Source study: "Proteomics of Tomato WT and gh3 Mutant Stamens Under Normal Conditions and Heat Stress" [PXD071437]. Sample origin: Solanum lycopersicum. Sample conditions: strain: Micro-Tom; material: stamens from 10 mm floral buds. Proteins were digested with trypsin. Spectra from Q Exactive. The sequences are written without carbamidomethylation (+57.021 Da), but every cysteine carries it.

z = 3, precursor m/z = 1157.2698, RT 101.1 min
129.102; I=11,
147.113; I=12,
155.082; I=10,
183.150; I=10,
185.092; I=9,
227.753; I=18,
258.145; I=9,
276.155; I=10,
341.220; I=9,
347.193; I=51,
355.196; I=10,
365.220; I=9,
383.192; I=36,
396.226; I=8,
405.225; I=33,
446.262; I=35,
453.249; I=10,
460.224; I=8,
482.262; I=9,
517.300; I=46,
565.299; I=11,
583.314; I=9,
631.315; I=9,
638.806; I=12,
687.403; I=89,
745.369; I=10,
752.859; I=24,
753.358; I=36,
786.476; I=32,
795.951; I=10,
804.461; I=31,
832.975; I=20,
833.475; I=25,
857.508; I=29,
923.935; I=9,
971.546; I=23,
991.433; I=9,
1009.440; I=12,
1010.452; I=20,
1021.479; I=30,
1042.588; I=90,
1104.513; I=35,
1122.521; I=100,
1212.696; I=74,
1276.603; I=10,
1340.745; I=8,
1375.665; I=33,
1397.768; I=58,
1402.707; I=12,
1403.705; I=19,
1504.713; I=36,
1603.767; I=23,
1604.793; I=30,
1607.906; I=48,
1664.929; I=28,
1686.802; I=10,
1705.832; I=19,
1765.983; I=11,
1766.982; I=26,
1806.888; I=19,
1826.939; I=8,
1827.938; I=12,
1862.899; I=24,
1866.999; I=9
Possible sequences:
1) IPGHPENFETPGVEVTTGPLGQGIANAVGLAVAEK: 0.99
Mass error: -0.4 ppm | Intensity explained: 83% | Precursor neutral mass: 3468.788 Da | Order taken from the database: I1-H4, P5-E6, F8-E9, P11-G12, P19-L20, G23-I24, G29-L30
Annotated peaks: 129.10: y1-H2O | 147.11: y1 | 155.08: PG internal | 183.15: a2 | 258.15: y2-H2O | 276.16: y2 | 341.22: AVGL internal | 347.19: y3 | 355.20: TPGV internal | 383.19: PGVE internal | 396.23: PLGQ internal | 405.23: b4 | 446.26: y4 | 453.25: PLGQG internal | 482.26: PGVEV internal | 517.30: y5 | 631.32: b6 | 638.81: b12^2+ | 687.40: y7 | 745.37: b7 | 752.86: b14^2+ | 753.36: b14^2+ M+1 | 786.48: y8 | 795.95: y17-NH3^2+ | 804.46: y17^2+ | 832.98: y18^2+ | 833.48: y18^2+ M+1 | 857.51: y9 | 971.55: y10 | 1021.48: b9 | 1042.59: y11 | 1104.51: b10-H2O | 1122.52: b10 | 1212.70: y13 | 1276.60: b12 | 1340.75: y14 | 1375.67: b13 | 1397.77: y15 | 1504.71: b14 | 1603.77: b15 | 1607.91: y17 | 1664.93: y18 | 1686.80: b16-H2O | 1765.98: y19 | 1862.90: b18 | 1867.00: y20